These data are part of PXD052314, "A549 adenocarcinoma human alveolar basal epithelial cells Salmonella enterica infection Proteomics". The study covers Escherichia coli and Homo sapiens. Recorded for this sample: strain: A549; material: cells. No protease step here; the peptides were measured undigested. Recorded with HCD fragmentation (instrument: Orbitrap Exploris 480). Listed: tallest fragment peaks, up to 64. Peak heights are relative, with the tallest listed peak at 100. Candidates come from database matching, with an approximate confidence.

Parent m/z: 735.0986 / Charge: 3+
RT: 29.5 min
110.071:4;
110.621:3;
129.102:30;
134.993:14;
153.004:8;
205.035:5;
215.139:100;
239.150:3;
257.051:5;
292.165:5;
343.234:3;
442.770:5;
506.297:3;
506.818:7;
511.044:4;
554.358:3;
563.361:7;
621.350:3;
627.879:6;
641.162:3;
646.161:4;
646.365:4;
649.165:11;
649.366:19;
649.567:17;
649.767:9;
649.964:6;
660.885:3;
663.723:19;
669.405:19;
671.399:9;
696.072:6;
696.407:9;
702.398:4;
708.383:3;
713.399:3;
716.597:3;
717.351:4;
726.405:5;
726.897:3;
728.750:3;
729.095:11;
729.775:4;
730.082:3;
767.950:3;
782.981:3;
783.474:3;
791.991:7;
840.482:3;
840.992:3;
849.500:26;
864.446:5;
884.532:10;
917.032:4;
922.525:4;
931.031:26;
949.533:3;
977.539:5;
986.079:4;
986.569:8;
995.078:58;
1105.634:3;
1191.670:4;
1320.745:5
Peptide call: VRKVADSKKLESKLDYKPV (very high)
Modifications: none
Calculated monoisotopic mass: 2202.2736 Da
Error: +0.2 ppm
Share of listed intensity explained: 58%
Cleavages seen: 10 of 18
Source protein: 26S proteasome regulatory subunit 10B (PSMC6, P62333)
Residues: 371-389
Measured neutral mass: 2202.274 Da
Order taken from the database: V1-D6, S7-K8, K13-L14, P18-V19
Marked peaks: 215.139 (y(2)), 343.234 (y(3)), 506.297 (y(4)), 949.533 (y(8)), 1191.670 (y(10)), 767.950 (y(13)++), 669.405 (b(6)), 884.532 (b(8)), 442.770 (b(8)++), 506.818 (b(9)++), 563.361 (b(10)++), 627.879 (b(11)++), 671.399 (b(12)++), 791.991 (b(14)++), 849.500 (b(15)++), 931.031 (b(16)++), 995.078 (b(17)++), 239.150 (b(2)-NH3), 554.358 (b(10)-H2O++), 782.981 (b(14)-H2O++), 783.474 (b(14)-NH3++), 840.992 (b(15)-NH3++), 922.525 (b(16)-NH3++), 986.079 (b(17)-H2O++), 986.569 (b(17)-NH3++), 729.095 (precursor-H2O+++), 292.165 (int. YK)